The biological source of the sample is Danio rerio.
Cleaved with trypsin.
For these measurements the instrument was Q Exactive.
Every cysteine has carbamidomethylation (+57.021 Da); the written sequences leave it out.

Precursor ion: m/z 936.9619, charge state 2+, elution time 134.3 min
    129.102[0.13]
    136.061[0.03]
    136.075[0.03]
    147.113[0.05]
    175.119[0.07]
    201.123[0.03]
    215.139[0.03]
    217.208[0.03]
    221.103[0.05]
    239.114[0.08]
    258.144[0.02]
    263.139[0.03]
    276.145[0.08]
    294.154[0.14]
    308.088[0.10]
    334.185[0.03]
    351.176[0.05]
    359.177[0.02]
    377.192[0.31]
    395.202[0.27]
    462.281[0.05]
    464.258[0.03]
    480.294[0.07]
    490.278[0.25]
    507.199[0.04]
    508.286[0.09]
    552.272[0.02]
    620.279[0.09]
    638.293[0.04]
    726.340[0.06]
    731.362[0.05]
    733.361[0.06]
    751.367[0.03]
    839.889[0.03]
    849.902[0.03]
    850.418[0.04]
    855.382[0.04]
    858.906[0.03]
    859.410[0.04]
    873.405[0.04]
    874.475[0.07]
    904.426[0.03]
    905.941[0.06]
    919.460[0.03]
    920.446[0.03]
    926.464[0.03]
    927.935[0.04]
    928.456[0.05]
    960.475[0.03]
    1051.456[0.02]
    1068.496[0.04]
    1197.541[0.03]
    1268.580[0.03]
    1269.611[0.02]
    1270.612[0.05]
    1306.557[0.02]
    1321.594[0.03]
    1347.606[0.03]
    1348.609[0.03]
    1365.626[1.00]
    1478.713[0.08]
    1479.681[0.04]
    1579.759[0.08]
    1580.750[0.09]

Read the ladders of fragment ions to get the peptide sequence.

Precursor m/z 936.9619, charge 2+, neutral mass 1871.909 Da.

y-ion ladder, read starting at the C-terminus, from H2O plus a proton (19.018):
y1 175.119: +156.101 = R
y ion 552.272: +377.153 = a stretch that the mass alone does not identify
y ion 726.340: +174.068 = maybe S + S
y ion 855.382: +129.042 = E
y ion 1068.496: +213.114 = possibly G + R, or N + V (order not shown)
y ion 1197.541: +129.045 = E
y ion 1268.580: +71.039 = A
y ion 1365.626: +97.046 = P
y ion 1478.713: +113.087 = L/I
y ion 1579.759: +101.046 = T
Remainder from the last y ion to MH+: 293.16 = possibly H + R (order not shown)

From a start of one proton (1.007), the b ions read from the N-terminal end:
b ion 294.154: +293.147 = possibly H + R (order not shown)
b ion 395.202: +101.048 = T
b ion 508.286: +113.084 = L/I
b ion 919.460: +411.174 = a stretch that the mass alone does not identify

From b 919.460, y 1068.496 and the neutral mass: 114.03 = N
From b 919.460, y 855.382 and the neutral mass: 99.08 = V

Reading, N- to C-terminus: [293.147 Da]TLPAENVE[174.068 Da][377.153 Da]R (unresolved stretches are given as masses). I and L are not distinguished.

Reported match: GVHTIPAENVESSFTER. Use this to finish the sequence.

293.147 Da is GVH, whose residues add up to 293.149.
174.068 Da is SS, whose residues add up to 174.064.
377.153 Da is FTE, whose residues add up to 377.159.
Peptide mass: 1871.901 Da (calculated).

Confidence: firm, 99%
Peak labels: 129.102 a2; 175.119 y1; 215.139 internal-TI; 221.103 internal-HT-H2O; 239.114 internal-HT; 276.145 b3-H2O; 294.154 b3; 377.192 b4-H2O; 395.202 b4; 480.294 a5; 490.278 b5-H2O; 508.286 b5; 552.272 y4; 726.340 y6; 849.902 b16^2; 855.382 y7; 858.906 y15^2; 859.410 y15^2 13C; 919.460 b9; 928.456 p-NH3^2; 1051.456 y9-NH3; 1068.496 y9; 1197.541 y10; 1268.580 y11; 1347.606 y12-H2O; 1348.609 y12-NH3; 1365.626 y12; 1478.713 y13; 1579.759 y14; 1580.750 y14 13C